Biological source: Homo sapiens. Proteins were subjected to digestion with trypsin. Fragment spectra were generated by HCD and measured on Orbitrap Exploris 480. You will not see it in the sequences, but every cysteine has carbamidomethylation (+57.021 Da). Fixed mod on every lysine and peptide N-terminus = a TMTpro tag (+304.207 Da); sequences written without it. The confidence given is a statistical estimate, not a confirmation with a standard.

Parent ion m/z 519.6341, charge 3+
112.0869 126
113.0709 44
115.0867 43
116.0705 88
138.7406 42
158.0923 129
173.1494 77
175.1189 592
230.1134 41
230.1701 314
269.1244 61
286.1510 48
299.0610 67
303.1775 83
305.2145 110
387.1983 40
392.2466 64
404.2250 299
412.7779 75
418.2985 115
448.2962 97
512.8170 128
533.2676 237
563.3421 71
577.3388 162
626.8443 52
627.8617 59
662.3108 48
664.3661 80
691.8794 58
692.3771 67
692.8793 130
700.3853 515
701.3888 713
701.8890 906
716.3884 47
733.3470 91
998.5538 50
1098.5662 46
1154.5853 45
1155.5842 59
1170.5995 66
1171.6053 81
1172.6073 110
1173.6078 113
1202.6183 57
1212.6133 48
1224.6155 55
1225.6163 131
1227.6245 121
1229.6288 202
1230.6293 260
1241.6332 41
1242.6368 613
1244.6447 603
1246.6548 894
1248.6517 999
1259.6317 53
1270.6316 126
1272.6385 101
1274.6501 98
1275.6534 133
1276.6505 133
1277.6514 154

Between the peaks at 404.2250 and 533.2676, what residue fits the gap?
With a residue mass of 129.0426, glutamate (E) matches the gap of 129.0426.

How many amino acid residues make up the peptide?
The peptide has 8 residues.

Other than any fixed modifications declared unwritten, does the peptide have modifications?
No reportable modification.

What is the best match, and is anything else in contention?
* SKAEETQR - secure

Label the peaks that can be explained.
mz,ion
112.09,imm R-NH3
158.09,y1-NH3
175.12,y1
286.15,y2-NH3
303.18,y2
305.21,whole tag
387.20,y3-NH3
392.25,b1
404.23,y3
412.78,b2++
448.30,b3++
512.82,b4++
533.27,y4
577.34,b5++
627.86,b6++
662.31,y5
733.35,y6

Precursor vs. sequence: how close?
Referenced to the computed m/z of 519.6344, the error is -0.7 ppm.

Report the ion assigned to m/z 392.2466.
At m/z 392.2466 the ion is b1, which denotes the first residue (S), charge 1+.